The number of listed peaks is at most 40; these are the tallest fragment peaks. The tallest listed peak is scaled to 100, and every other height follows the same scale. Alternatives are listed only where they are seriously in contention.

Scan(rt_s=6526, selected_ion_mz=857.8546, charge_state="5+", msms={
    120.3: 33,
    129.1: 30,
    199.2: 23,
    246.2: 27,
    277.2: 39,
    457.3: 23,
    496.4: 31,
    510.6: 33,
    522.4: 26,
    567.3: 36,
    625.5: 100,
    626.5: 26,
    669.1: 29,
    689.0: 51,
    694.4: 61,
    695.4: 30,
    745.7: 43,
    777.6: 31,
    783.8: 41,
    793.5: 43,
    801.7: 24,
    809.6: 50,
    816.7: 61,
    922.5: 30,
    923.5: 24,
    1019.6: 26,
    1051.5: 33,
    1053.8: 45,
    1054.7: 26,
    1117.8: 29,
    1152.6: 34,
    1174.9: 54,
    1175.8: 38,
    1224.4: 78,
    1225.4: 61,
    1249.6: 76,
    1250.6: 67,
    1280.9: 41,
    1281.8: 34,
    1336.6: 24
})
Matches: {"LHEKGVLLEIEDLQVNQFKNVIFEISPTEEVGDFEVK": "99%"}
Formula: C195H306N46O62; Explained intensity: 76%; Organism: Homo sapiens; Observed mass: 4284.237 Da; Order not fixed by the main ion series: L1-L7, L8-E9, I10-D12, L13-Q14, V15-F18, F23-I25, G32-D33, F34-E35, V36-K37
Fragment matches:
immonium F 120.3
y1-H2O 129.1
y2 246.2
b9^2 510.6
y4 522.4
y11^2 625.5
y12^2 669.1
b12^2 689.0
y6 694.4
y6 13C 695.4
b13^2 or b19^3 745.7
b7 777.6
b20^3 783.8
y7 793.5
b14^2 809.6
b21^3 816.7
y8 922.5
b9 1019.6
y9 1051.5
b18^2 1053.8
b19^2 1117.8
y10 1152.6
b20^2 1174.9
b21^2 1224.4
y11 1249.6
y11 13C 1250.6
b22^2 1280.9
y12 1336.6

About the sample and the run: The biological source of the sample is Homo sapiens. Conditions of this sample: strain: HEK; material: cell lysate; extract: GFP-Trap immunoprecipitation, on-bead trypsin/LysC digest; time: 2 days after transfection. Proteins were digested with trypsin. These are HCD spectra acquired on Orbitrap Fusion. MS2 resolution: low (0.5 m/z tolerance).